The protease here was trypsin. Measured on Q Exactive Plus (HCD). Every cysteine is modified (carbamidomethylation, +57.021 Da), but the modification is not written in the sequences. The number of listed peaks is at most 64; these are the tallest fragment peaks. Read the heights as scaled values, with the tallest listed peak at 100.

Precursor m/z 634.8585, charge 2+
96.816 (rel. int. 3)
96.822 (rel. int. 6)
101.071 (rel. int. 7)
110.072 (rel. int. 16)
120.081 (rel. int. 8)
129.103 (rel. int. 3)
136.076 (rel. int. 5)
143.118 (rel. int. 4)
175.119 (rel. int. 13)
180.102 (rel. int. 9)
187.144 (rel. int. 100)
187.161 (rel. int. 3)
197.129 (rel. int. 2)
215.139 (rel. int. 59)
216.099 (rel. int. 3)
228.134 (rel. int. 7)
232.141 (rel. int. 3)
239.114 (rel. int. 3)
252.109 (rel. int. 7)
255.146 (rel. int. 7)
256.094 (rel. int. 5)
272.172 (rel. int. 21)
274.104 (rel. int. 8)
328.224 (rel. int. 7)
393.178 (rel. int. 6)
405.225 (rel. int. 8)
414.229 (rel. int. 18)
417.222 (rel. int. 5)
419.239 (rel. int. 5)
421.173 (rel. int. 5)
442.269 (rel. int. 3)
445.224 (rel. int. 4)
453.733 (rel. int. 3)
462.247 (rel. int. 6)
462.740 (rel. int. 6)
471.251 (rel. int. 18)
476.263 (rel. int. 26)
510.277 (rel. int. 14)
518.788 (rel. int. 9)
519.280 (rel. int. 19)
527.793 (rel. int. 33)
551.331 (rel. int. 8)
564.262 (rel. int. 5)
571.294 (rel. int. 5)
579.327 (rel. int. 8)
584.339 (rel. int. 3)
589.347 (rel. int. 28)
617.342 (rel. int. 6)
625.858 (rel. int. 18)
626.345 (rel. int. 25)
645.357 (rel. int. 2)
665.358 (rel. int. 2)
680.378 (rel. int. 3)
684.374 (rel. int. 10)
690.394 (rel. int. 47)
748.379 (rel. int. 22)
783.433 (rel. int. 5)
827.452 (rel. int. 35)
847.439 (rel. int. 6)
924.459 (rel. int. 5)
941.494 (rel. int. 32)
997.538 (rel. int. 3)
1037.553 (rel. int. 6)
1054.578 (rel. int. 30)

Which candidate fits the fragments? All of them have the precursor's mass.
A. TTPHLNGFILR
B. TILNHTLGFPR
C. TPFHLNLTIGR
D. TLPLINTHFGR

B, which is TILNHTLGFPR. How many b and y ions match? 2 for A, 19 for B, 3 for C and 6 for D.

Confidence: 0.99
Peak labels: 175.119 [y1], 272.172 [y2], 419.239 [y3], 476.263 [y4], 589.347 [y5], 690.394 [y6], 827.452 [y7], 414.229 [y7^2], 941.494 [y8], 471.251 [y8^2], 1054.578 [y9], 527.793 [y9^2], 584.339 [y10^2], 215.139 [b2], 328.224 [b3], 442.269 [b4], 579.327 [b5], 680.378 [b6], 997.538 [b9], 255.146 [y2-NH3], 405.225 [y7-H2O^2], 924.459 [y8-NH3], 462.247 [y8-H2O^2], 462.740 [y8-NH3^2], 1037.553 [y9-NH3], 518.788 [y9-H2O^2], 519.280 [y9-NH3^2], 197.129 [b2-H2O], 187.144 [a2], 551.331 [a5], 625.858 [parent-H2O^2], 626.345 [parent-NH3^2], 228.134 [internal-LN], 239.114 [internal-HT], 252.109 [internal-NH], 110.072 [immonium H], 120.081 [immonium F]